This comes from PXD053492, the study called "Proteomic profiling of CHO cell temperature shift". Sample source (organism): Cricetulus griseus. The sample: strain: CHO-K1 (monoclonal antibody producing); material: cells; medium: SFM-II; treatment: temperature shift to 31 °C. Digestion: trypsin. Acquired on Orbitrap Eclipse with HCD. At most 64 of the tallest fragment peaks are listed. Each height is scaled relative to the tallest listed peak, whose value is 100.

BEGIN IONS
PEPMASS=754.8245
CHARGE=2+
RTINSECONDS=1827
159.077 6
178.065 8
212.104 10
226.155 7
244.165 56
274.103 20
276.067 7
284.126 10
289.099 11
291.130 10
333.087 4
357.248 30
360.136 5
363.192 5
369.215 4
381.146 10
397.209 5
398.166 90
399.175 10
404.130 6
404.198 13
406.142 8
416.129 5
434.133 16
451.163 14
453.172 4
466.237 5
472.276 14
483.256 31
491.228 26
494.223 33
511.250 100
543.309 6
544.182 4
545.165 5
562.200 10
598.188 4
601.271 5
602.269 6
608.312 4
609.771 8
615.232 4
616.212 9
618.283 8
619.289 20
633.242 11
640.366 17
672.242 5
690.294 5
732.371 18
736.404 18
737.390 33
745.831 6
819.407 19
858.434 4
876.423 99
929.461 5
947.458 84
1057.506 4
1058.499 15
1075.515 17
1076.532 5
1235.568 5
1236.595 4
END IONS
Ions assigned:
  159.077 b2
  226.155 y2-18
  244.165 y2
  274.103 b3
  276.067 internal DC[Carbamidomethyl]
  289.099 internal C[Carbamidomethyl]Q
  333.087 internal GDC[Carbamidomethyl]
  360.136 internal C[Carbamidomethyl]QA
  404.198 y3
  406.142 a4
  416.129 b4-18
  434.133 b4
  491.228 y4
  544.182 b5-18
  545.165 b5-17
  562.200 b5
  601.271 y5-18
  602.269 y5-17
  609.771 y11-17^2
  616.212 b6-17
  618.283 y11^2
  619.289 y5
  633.242 b6
  672.242 b7-18
  732.371 y6
  745.831 p-18^2
  819.407 y7
  876.423 y8
  929.461 y9-18
  947.458 y9
  1057.506 y10-18
  1058.499 y10-17
  1075.515 y10
  1235.568 y11
Interpretation: TGDC[Carbamidomethyl]QAGSLQSC[Carbamidomethyl]PK 99%
Mods: carbamidomethylation on C4 and carbamidomethylation on C12
Precursor error: -3.4 ppm
Cleavages seen: 11 of 13
Measured neutral mass: 1507.634 Da
Order not shown by the fragments: T1-G2, P13-K14